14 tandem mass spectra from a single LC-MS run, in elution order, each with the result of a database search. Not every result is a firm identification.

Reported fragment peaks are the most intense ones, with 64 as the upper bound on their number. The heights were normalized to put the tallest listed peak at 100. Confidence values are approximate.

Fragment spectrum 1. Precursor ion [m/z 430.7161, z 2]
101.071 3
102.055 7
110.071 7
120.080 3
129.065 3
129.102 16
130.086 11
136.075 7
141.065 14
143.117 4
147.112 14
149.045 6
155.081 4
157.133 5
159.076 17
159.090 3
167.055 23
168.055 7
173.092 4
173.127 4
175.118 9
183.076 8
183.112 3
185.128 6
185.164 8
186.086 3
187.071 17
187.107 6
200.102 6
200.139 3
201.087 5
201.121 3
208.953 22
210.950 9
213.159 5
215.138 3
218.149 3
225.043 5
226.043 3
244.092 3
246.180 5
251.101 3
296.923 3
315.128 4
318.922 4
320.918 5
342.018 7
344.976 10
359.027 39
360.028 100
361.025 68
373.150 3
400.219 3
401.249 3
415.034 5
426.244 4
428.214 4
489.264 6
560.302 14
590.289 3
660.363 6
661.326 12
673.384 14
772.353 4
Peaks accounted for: 147.11 y1; 218.15 y2; 590.29 y5; 661.33 y6; 200.10 b2; 129.10 y1-H2O; 130.09 y1-NH3; 200.14 y2-H2O; 201.12 y2-NH3; 772.35 y7-NH3; 183.08 b2-NH3; 101.07 imm(Q); 159.09 imm(W)
Plausible peptides:
1. AQADWAAK [leaning, 65%]
Neutral mass: 859.418 Da

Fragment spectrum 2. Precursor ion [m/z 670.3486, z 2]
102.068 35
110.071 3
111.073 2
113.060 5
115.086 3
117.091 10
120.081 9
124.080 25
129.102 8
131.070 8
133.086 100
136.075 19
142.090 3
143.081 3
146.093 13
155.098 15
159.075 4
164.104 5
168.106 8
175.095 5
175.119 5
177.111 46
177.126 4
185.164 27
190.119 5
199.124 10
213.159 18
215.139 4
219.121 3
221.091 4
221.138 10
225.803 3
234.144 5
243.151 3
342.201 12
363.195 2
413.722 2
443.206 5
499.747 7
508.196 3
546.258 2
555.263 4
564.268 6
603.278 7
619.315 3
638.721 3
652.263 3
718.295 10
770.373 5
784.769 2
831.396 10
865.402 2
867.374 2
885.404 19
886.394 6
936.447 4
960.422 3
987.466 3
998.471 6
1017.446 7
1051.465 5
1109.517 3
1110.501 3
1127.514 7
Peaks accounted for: 234.14 y2; 770.37 y7; 885.40 y8; 443.21 y8++; 499.75 y9++; 564.27 y10++; 213.16 b2; 342.20 b3; 129.10 y1-H2O; 1109.52 y10-H2O; 1110.50 y10-NH3; 555.26 y10-H2O++; 185.16 a2; 110.07 imm(H)
Plausible peptides:
1. LVEIN[+0.9840]GHNVESK [leaning, 80%]
Neutral mass: 1338.683 Da

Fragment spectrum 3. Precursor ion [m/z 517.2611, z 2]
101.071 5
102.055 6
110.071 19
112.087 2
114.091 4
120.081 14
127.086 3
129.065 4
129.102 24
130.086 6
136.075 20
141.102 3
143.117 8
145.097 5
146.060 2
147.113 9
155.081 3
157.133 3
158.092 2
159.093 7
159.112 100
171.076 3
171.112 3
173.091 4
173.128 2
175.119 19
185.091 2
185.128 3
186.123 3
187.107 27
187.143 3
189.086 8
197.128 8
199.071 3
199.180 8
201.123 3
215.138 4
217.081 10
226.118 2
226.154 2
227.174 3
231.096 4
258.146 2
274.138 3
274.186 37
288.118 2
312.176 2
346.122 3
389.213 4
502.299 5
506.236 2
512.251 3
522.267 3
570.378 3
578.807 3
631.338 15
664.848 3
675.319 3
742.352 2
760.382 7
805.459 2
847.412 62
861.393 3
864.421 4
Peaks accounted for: 175.12 y1; 274.19 y2; 389.21 y3; 502.30 y4; 631.34 y5; 760.38 y6; 847.41 y7; 187.11 b2; 274.14 b3; 158.09 y1-NH3; 159.11 a2; 189.09 internal SE-CO; 199.07 internal SE-H2O; 217.08 internal SE; 346.12 internal SEE; 102.06 imm(E); 112.09 imm(R-NH3)
Plausible peptides:
1. SVSEELDVR [confident, 99%]
Mods: none
Explained intensity: 57%
Protein match: Unconventional myosin-Va (MYO5A, Q9Y4I1)
Neutral mass: 1032.508 Da
Order not fixed by the main ion series: S1-V2

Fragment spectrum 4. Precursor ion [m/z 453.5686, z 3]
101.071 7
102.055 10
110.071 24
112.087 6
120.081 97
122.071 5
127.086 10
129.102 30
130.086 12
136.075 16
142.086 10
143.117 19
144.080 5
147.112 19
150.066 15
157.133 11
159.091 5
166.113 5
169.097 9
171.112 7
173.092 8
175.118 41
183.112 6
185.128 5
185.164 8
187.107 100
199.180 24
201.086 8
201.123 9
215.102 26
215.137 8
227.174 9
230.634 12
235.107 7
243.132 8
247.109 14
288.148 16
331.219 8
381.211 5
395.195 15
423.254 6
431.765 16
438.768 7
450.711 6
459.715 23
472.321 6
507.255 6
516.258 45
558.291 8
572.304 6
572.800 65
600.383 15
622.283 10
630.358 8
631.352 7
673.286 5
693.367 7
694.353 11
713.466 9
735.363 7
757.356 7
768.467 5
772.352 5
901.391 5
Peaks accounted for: 175.12 y1; 331.22 y2; 166.11 y2++; 230.63 y3++; 288.15 y4++; 395.20 y6++; 459.72 y7++; 516.26 y8++; 572.80 y9++; 215.10 b2; 673.29 y5-NH3; 772.35 y6-NH3; 901.39 y7-NH3; 450.71 y7-H2O++; 507.26 y8-H2O++; 187.11 a2; 199.18 internal LL-CO; 215.14 internal LQ[+0.9840]-CO; 227.17 internal LL; 243.13 internal LQ[+0.9840]; 102.06 imm(E); 112.09 imm(R-NH3)
Plausible peptides:
1. DVLLQ[+0.9840]VDDERR [confident, 99%]
Mods: deamidation on Q5
Explained intensity: 47%
Protein match: Myosin-9 (MYH9, P35579)
Neutral mass: 1357.684 Da
Order not fixed by the main ion series: D1-V2, V6-D7

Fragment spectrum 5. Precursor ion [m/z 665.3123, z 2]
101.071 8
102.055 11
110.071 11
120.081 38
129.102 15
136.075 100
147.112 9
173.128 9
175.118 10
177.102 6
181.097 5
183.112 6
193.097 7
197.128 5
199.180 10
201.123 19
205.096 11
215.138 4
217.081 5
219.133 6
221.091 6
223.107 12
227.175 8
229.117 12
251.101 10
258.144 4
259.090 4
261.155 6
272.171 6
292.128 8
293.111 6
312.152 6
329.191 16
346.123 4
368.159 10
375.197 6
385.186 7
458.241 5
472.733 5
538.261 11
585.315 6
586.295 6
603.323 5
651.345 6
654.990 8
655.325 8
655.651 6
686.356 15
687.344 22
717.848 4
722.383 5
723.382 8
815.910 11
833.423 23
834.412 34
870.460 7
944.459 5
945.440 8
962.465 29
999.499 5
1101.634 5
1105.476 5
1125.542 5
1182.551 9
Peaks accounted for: 175.12 y1; 272.17 y2; 329.19 y3; 458.24 y4; 586.30 y5; 687.34 y6; 834.41 y7; 962.47 y8; 1125.54 y9; 1182.55 y10; 205.10 b2; 368.16 b3; 944.46 y8-H2O; 945.44 y8-NH3; 472.73 y8-H2O++; 177.10 a2; 193.10 internal GY-CO; 221.09 internal GY; 292.13 internal YQ; 101.07 imm(Q); 120.08 imm(F); 136.08 imm(Y)
Plausible peptides:
1. FGYQFTQQ[+0.9840]GPR [fairly confident, 85%]
2. FGYQFTQ[+0.9840]QGPR [doubtful, 10%]
Same sequence; the site is what is uncertain.
Mods: deamidation on Q8
Explained intensity: 51%
Protein match: Tropomodulin-3 (TMOD3, Q9NYL9)
Neutral mass: 1328.610 Da
Order not fixed by the main ion series: none

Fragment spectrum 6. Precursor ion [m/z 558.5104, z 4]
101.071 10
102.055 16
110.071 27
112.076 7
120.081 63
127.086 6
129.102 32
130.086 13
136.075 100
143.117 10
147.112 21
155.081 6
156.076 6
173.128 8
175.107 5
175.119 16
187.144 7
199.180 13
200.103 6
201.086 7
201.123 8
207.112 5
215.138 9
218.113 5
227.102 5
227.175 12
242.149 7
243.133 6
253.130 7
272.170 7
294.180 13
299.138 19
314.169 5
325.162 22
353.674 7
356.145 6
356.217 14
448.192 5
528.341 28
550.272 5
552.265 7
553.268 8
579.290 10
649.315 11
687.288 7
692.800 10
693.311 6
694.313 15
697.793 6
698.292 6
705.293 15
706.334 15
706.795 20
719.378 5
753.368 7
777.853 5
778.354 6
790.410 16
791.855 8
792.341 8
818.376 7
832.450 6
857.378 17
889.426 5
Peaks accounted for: 147.11 y1; 294.18 y2; 552.27 y4; 649.32 y5; 325.16 y5++; 706.33 y6; 353.67 y6++; 706.80 b13++; 791.86 b15++; 129.10 y1-H2O; 130.09 y1-NH3; 697.79 b13-H2O++; 698.29 b13-NH3++; 242.15 internal GAL; 356.15 internal PEE; 102.06 imm(E); 110.07 imm(H); 120.08 imm(F)
Plausible peptides:
1. [+27.9949]-ASFNHFDKDHGGALGPEEFK [doubtful, 30%]
Neutral mass: 2230.012 Da

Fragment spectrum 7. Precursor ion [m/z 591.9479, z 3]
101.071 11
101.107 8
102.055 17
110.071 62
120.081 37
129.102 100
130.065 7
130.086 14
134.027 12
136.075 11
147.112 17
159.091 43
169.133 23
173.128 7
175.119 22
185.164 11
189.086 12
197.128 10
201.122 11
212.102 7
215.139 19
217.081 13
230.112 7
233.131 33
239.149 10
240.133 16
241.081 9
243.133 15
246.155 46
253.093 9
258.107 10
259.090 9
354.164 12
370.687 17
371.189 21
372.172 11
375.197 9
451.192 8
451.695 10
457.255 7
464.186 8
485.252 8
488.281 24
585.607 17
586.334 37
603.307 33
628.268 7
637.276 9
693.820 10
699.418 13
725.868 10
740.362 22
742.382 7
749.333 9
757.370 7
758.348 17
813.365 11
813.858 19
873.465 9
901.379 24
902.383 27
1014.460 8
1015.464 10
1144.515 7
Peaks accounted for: nothing assigned
Plausible peptides: unassigned
Neutral mass: 1772.822 Da

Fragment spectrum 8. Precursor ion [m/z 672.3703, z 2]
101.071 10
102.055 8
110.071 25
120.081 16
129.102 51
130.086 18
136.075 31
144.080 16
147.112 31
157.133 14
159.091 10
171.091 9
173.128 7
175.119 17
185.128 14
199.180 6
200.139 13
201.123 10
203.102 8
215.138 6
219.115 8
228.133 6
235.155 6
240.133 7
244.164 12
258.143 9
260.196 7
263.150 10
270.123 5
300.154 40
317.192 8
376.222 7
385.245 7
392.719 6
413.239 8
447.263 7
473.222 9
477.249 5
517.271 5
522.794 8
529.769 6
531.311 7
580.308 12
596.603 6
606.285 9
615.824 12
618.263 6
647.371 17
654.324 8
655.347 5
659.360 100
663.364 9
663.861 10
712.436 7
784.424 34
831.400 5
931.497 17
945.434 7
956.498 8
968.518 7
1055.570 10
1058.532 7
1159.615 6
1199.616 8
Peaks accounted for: 147.11 y1; 376.22 y3; 647.37 y6; 784.42 y7; 392.72 y7++; 931.50 y8; 522.79 y9++; 1159.62 y10; 580.31 y10++; 615.82 y11++; 185.13 b2; 300.15 b3; 413.24 b4; 968.52 b9; 129.10 y1-H2O; 130.09 y1-NH3; 258.14 y2-NH3; 157.13 a2; 385.25 a4; 663.36 precursor-H2O++; 663.86 precursor-NH3++; 101.07 imm(Q); 110.07 imm(H); 120.08 imm(F)
Plausible peptides:
1. LADLFHSIATQK [confident, 99%]
Mods: none
Explained intensity: 47%
Neutral mass: 1342.726 Da
Order not fixed by the main ion series: S7-A9, T10-Q11

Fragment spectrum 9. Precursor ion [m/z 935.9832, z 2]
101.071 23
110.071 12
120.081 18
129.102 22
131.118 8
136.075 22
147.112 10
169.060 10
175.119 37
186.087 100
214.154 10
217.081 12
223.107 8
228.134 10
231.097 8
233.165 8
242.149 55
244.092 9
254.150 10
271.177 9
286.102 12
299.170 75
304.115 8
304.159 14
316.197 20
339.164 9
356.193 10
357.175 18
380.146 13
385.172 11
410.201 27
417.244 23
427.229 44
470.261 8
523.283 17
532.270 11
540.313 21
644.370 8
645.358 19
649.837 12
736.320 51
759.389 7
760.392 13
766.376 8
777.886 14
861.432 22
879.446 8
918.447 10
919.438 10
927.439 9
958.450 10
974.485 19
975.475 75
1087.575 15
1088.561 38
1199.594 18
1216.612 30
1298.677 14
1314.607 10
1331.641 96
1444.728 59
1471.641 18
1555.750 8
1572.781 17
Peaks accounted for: 175.12 y1; 304.16 y2; 417.24 y3; 532.27 y4; 645.36 y5; 861.43 y7; 975.48 y8; 1088.56 y9; 1216.61 y10; 1331.64 y11; 1444.73 y12; 1572.78 y13; 186.09 b2; 299.17 b3; 427.23 b4; 540.31 b5; 958.45 y8-NH3; 1199.59 y10-NH3; 1314.61 y11-NH3; 1555.75 y13-NH3; 777.89 y13-H2O++; 169.06 b2-NH3; 410.20 b4-NH3; 523.28 b5-NH3; 766.38 b7-NH3; 879.45 b8-NH3; 271.18 a3; 214.15 internal LQ-CO; 217.08 internal TD; 228.13 internal NL; 242.15 internal LQ; 244.09 internal DQ; 356.19 internal NLQ; 357.18 internal QID; 470.26 internal LQID; 101.07 imm(Q)
Plausible peptides:
1. ANLQIDQINTDLN[+0.9840]LER [confident, 99%]
Mods: deamidation on N13
Explained intensity: 72%
Protein match: Myosin-9 (MYH9, P35579)
Neutral mass: 1869.952 Da
Order not fixed by the main ion series: A1-N2, T10-D11

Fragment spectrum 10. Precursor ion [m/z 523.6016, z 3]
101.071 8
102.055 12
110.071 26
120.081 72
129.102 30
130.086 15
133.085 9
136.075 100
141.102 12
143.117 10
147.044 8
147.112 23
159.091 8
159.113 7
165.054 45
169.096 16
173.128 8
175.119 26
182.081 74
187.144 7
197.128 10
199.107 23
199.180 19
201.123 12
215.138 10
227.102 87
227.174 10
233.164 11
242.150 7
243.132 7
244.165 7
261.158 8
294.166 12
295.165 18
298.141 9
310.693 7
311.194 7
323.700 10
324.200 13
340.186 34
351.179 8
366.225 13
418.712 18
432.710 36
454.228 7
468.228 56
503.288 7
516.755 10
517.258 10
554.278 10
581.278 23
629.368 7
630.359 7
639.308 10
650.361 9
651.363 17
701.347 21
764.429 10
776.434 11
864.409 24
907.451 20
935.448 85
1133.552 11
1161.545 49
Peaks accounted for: 182.08 y1; 295.17 y2; 294.17 b2; 554.28 b4; 701.35 b5; 351.18 b5++; 864.41 b6; 432.71 b6++; 935.45 b7; 468.23 b7++; 516.76 b8++; 1161.55 b9; 581.28 b9++; 907.45 a7; 1133.55 a9; 141.10 internal AP-CO; 169.10 internal AP; 199.11 internal PE-CO; 199.18 internal LL-CO; 215.14 internal EL-CO; 227.10 internal PE; 227.17 internal LL; 243.13 internal EL; 298.14 internal APE; 340.19 internal PEL; 102.06 imm(E); 110.07 imm(H); 120.08 imm(F); 136.08 imm(Y); 517.26 b8++ 13C
Plausible peptides:
1. RHPYFYAPELLY [confident, 99%]
Mods: none
Explained intensity: 69%
Protein match: Albumin (ALB, P02769)
Neutral mass: 1567.783 Da
Order not fixed by the main ion series: R1-H2, P3-Y4

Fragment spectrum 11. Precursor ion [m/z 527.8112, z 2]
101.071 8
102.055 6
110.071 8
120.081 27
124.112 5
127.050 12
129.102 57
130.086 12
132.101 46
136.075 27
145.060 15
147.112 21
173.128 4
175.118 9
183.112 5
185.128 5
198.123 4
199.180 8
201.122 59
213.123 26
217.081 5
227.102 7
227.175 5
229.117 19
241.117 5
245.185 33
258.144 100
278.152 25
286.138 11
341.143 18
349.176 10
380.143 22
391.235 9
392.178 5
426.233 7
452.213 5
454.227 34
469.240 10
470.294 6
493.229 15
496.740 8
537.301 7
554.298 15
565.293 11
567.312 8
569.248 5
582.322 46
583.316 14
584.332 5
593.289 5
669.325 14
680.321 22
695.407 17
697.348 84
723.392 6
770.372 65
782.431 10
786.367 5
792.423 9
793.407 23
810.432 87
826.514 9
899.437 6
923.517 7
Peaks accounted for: 132.10 y1; 245.19 y2; 470.29 y8++; 229.12 b2; 697.35 b6; 349.18 b6++; 810.43 b7; 923.52 b8; 227.18 y2-H2O; 584.33 y5-NH3; 565.29 b5-H2O; 680.32 b6-NH3; 792.42 b7-H2O; 793.41 b7-NH3; 201.12 a2; 341.14 internal PEN; 454.23 internal PENL; 469.24 internal KPEN; 567.31 internal PENLL; 102.06 imm(E)
Plausible peptides:
1. DIKPENLLL [fairly confident, 95%]
Mods: none
Explained intensity: 42%
Neutral mass: 1053.608 Da
Order not fixed by the main ion series: K3-N6

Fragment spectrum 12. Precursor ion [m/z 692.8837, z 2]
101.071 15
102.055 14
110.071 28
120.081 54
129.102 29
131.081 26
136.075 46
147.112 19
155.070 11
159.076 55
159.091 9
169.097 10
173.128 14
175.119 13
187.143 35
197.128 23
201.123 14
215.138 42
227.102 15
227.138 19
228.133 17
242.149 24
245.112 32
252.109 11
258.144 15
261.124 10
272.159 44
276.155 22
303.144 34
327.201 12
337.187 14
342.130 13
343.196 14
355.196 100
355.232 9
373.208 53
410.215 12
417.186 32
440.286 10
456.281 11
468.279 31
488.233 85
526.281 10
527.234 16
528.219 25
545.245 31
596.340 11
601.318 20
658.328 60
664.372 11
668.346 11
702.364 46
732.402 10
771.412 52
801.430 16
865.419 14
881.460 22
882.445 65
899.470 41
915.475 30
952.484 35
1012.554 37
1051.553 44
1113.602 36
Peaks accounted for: 303.14 y2; 417.19 y3; 545.25 y4; 658.33 y5; 771.41 y6; 899.47 y7; 1012.55 y8; 1113.60 y9; 159.08 b2; 272.16 b3; 373.21 b4; 527.23 y4-H2O; 528.22 y4-NH3; 882.45 y7-NH3; 355.20 b4-H2O; 468.28 b5-H2O; 596.34 b6-H2O; 131.08 a2; 187.14 internal LT-CO; 197.13 internal LT-H2O; 215.14 internal LT; 242.15 internal IQ; 252.11 internal NH; 343.20 internal TIQ; 355.23 internal IQL; 456.28 internal LTIQ; 101.07 imm(Q); 110.07 imm(H); 120.08 imm(F)
Plausible peptides:
1. SALTIQLIQNHF [confident, 99%]
Mods: none
Explained intensity: 58%
Neutral mass: 1383.753 Da
Order not fixed by the main ion series: S1-A2, H11-F12

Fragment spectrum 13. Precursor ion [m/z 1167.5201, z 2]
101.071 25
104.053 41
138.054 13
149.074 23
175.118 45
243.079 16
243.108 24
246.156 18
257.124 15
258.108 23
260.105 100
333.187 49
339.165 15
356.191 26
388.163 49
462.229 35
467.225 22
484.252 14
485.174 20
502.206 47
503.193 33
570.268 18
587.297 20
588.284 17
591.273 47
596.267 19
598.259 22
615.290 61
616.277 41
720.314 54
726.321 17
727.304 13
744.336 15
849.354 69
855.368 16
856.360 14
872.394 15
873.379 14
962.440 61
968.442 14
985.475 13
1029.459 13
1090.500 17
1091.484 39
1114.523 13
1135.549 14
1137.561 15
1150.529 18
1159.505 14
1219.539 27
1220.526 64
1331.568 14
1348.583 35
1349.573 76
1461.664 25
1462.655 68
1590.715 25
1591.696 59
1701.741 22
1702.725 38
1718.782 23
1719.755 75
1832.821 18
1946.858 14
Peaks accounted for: 175.12 y1; 246.16 y2; 333.19 y3; 462.23 y4; 591.27 y5; 720.31 y6; 849.35 y7; 962.44 y8; 1091.48 y9; 1220.53 y10; 1349.57 y11; 1462.66 y12; 1591.70 y13; 1719.76 y14; 1832.82 y15; 260.11 b2; 388.16 b3; 502.21 b4; 615.29 b5; 872.39 b7; 985.48 b8; 1114.52 b9; 1331.57 y11-H2O; 1701.74 y14-H2O; 1702.73 y14-NH3; 1029.46 y17-NH3++; 243.08 b2-NH3; 598.26 b5-NH3; 726.32 b6-NH3; 855.37 b7-NH3; 968.44 b8-NH3; 587.30 a5; 243.11 internal QN; 257.12 internal QQ; 258.11 internal QE; 356.19 internal QNI; 484.25 internal QQNI; 101.07 imm(Q); 104.05 imm(M)
Plausible peptides:
1. MQQNIQELEEQ[+0.9840]LEEEESAR [confident, 98%]
Mods: deamidation on Q11
Explained intensity: 74%
Protein match: Myosin-9 (MYH9, P35579)
Neutral mass: 2333.026 Da
Order not fixed by the main ion series: M1-Q2

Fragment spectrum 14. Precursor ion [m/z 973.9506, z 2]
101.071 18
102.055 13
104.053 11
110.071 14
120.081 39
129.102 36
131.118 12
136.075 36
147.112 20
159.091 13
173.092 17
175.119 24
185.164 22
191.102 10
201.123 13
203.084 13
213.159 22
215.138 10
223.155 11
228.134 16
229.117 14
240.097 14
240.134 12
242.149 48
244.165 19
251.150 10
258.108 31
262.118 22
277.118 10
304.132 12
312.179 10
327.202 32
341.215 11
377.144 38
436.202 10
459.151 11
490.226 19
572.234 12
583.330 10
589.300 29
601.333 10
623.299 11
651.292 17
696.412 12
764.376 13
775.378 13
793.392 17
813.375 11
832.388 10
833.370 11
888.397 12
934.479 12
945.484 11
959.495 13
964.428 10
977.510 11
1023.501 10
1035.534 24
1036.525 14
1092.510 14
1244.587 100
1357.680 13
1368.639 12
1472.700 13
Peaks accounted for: 191.10 y2; 793.39 b6; 977.51 b8; 1368.64 b11; 813.38 b13++; 173.09 y2-H2O; 304.13 y3-H2O; 240.13 b2-H2O; 775.38 b6-H2O; 959.50 b8-H2O; 102.06 a1; 101.07 imm(Q); 104.05 imm(M); 120.08 imm(F); 136.08 imm(Y)
Plausible peptides:
1. EKLC[+57.0215]YVALDFEQEMAT [fairly confident, 85%]
Mods: carbamidomethylation on C4
Explained intensity: 22%
Neutral mass: 1945.887 Da
Order not fixed by the main ion series: E1-V6, A7-L8, D9-E11, Q12-E13, A15-T16

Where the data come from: Source organism: Homo sapiens. The study asks how oncogenic NRAS Q61 mutants are stabilised in melanoma and identifies CK1δ and the deubiquitinase USP46 as regulators. Tandem affinity purification coupled to mass spectrometry was used to find interactors of FLAG-S-tagged NRAS Q61R and USP46, compared with an empty vector control, in melanoma cells. Recorded for this sample: material: cells; treatment: bait: FLAG-S-USP46; extract: tandem affinity purification (anti-FLAG then S-protein). Peptides were generated by digestion with trypsin. Spectra from Q Exactive, fragmentation method HCD.